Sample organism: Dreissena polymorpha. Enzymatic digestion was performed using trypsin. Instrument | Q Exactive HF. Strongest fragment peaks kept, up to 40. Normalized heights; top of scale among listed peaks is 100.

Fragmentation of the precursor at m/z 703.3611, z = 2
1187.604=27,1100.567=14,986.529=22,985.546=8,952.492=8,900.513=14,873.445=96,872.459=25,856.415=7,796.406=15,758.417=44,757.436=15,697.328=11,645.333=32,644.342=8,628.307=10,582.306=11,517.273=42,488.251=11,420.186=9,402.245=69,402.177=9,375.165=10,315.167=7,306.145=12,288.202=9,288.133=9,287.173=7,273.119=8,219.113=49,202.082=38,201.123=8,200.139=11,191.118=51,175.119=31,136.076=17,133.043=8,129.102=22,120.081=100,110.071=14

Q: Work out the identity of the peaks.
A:
m/z 120.08: immonium F
m/z 175.12: y1
m/z 191.12: a2
m/z 202.08: int SN
m/z 219.11: b2
m/z 273.12: int ASN
m/z 288.13: b3-H2O
m/z 288.20: y2
m/z 306.15: b3
m/z 315.17: int SNI
m/z 402.18: b4-H2O
m/z 402.25: y3
m/z 420.19: b4
m/z 517.27: y4
m/z 628.31: y5-NH3
m/z 645.33: y5
m/z 758.42: y6
m/z 856.42: y7-NH3
m/z 873.45: y7
m/z 986.53: y8
m/z 1100.57: y9
m/z 1187.60: y10

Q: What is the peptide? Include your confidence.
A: FASNIDLQN(deam)NIR (confidence 90%); FASNIDLQNN(deam)IR (confidence 5%)
The site of the modification is ambiguous.